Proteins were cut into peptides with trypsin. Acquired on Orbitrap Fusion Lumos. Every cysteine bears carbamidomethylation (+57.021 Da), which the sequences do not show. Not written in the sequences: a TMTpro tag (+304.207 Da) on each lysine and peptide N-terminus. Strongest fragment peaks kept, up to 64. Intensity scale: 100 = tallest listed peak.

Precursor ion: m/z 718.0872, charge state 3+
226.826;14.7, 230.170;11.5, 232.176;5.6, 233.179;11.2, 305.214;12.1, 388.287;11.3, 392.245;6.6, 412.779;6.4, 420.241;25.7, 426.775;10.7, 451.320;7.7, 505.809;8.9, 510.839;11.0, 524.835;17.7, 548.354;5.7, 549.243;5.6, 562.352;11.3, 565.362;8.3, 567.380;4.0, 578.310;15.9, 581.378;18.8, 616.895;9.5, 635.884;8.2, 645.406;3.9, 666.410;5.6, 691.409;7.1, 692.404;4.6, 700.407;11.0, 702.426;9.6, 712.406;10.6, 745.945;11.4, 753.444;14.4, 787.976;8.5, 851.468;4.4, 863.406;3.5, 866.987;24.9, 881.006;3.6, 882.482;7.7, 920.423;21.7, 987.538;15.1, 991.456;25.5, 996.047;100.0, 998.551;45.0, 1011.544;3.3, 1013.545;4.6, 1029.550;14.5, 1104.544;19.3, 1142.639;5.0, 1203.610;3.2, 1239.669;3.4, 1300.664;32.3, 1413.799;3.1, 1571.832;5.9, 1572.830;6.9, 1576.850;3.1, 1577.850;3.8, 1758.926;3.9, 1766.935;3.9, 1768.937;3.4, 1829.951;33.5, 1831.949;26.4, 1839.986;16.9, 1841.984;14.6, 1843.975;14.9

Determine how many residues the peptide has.
11 residues long.

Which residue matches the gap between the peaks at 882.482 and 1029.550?
For a gap of 147.068, the match is phenylalanine (F), with residue mass 147.068.

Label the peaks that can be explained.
{"451.320": "y1", "565.362": "y2", "666.410": "y3", "753.444": "y4", "882.482": "y5", "1029.550": "y6", "1142.639": "y7", "787.976": "y8²⁺", "881.006": "y10²⁺", "392.245": "b1", "578.310": "b3", "505.809": "b4²⁺", "562.352": "b5²⁺", "635.884": "b6²⁺", "700.407": "b7²⁺", "851.468": "b10²⁺", "1011.544": "y6-H2O", "691.409": "b7-H2O²⁺", "712.406": "precursor-NH3³⁺", "305.214": "cleaved tag"}

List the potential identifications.
SADKIFESTNK (confidence 0.99)
Likely co-fragmented peptide: DKPVLAGNSIMQDR (3+), giving y4 549.243, y7 863.406, y8 920.423, y9 991.456, y10 1104.544, y11 1203.610, y12 1300.664